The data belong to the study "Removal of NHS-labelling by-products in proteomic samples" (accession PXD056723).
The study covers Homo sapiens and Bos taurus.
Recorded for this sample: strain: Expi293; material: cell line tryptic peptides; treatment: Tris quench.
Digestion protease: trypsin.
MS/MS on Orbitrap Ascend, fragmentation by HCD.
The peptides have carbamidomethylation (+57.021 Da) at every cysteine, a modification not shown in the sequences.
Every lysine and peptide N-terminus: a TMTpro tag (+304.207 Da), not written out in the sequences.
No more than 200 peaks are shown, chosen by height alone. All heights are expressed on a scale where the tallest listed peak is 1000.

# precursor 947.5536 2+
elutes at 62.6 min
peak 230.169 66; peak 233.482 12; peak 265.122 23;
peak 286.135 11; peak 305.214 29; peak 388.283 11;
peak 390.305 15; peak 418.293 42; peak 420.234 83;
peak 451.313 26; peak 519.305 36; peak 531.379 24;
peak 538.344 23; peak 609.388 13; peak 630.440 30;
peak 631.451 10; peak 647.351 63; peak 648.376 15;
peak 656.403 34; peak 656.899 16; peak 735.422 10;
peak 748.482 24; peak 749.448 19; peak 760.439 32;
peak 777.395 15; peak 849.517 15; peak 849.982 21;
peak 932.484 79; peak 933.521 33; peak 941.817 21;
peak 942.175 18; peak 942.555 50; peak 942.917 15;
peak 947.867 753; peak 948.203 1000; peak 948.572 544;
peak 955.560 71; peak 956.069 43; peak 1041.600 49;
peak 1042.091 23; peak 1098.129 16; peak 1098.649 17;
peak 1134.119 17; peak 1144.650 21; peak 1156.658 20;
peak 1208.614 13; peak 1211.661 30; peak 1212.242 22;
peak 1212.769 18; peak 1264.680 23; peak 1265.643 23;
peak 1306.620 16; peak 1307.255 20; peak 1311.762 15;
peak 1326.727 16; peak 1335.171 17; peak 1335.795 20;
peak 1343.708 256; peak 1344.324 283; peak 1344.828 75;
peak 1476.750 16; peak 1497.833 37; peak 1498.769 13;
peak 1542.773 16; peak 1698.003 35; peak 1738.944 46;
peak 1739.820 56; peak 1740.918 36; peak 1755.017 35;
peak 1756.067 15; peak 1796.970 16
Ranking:
1. ILVGPSEIGDASK (fairly confident, 90%)
PTMs: only the fixed ones
Elemental formula: C72[13C]14H146N16[15N]4O26
Explained intensity: 4%
Backbone bonds with an ion: 6 of 12
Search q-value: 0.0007
Precursor neutral mass: 1893.093 Da
Order not shown by the fragments: G4-D10
Labelled peaks: b1 at 418.293, b3 at 630.440, y1 at 451.313, b2 at 531.379, y2 at 538.344, a1 at 390.305, y3 at 609.388